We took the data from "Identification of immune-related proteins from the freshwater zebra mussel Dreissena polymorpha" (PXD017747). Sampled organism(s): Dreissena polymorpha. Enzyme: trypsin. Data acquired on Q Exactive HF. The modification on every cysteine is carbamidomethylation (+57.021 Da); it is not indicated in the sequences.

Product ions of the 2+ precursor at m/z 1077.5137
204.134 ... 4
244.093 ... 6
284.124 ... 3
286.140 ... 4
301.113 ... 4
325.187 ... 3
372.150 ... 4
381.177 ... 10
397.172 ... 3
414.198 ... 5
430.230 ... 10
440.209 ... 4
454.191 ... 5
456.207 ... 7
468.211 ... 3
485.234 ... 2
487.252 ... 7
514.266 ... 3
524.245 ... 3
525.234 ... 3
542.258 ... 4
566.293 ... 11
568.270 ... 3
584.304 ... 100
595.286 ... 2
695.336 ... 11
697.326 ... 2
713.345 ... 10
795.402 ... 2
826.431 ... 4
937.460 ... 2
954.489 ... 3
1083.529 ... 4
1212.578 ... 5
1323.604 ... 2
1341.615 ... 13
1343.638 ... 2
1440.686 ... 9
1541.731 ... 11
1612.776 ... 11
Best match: GAQDGLATVEEEQLEPGPEGK (firm)
Matched intensity: 88%
Bonds covered: 14 of 20
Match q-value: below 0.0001
Observed mass: 2153.013 Da
Residues whose order the peaks leave open: G1-D4, G5-L6, P18-E19, G20-K21
Ion assignments:
- 204.134: y2
- 244.093: internal QD
- 284.124: internal EPG
- 286.140: internal DGL
- 301.113: internal QDG
- 372.150: b4
- 381.177: internal EPGP
- 414.198: internal QDGL
- 430.230: y4
- 487.252: y5
- 524.245: b6-H2O
- 525.234: b6-NH3
- 542.258: b6
- 566.293: y6-H2O
- 584.304: y6
- 595.286: b7-H2O
- 695.336: y7-H2O
- 713.345: y7
- 795.402: b9-H2O
- 826.431: y8
- 937.460: y9-NH3
- 954.489: y9
- 1083.529: y10
- 1212.578: y11
- 1323.604: y12-H2O
- 1341.615: y12
- 1440.686: y13
- 1541.731: y14
- 1612.776: y15